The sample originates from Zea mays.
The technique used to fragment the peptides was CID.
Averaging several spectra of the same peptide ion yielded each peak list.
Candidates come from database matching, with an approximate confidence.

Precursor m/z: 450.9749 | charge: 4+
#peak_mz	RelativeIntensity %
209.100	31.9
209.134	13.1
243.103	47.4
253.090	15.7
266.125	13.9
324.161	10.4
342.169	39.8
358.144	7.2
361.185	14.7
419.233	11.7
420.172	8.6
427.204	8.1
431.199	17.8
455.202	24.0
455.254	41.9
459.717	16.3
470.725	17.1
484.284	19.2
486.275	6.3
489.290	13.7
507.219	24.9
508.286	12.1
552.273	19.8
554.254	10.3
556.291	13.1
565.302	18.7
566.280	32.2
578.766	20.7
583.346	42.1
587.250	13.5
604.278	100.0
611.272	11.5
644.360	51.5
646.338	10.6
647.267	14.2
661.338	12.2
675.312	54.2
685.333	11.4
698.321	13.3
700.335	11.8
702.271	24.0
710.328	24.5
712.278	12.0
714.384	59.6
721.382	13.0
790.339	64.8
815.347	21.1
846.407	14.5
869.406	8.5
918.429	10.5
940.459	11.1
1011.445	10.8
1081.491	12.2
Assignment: AHVVTHDTGYHQLVSH
How sure: very high, 99%
Share of listed intensity explained: 31%
Cleavages seen: 9 of 15
Order not fixed by the main ion series: A1-H2, V3-T5, D7-T8, H11-Q12, S15-H16
Fragment annotation: 209.100 -> b_2; 243.103 -> y_2; 324.161 -> y_3-H2O; 342.169 -> y_3; 358.144 -> int(GYH); 431.199 -> b_8++; 455.254 -> y_4; 459.717 -> b_9++; 470.725 -> y_8++; 508.286 -> b_5; 565.302 -> y_5-H2O; 566.280 -> y_5-NH3; 578.766 -> y_10++; 647.267 -> y_11++; 918.429 -> b_9; 940.459 -> y_8; 1081.491 -> b_10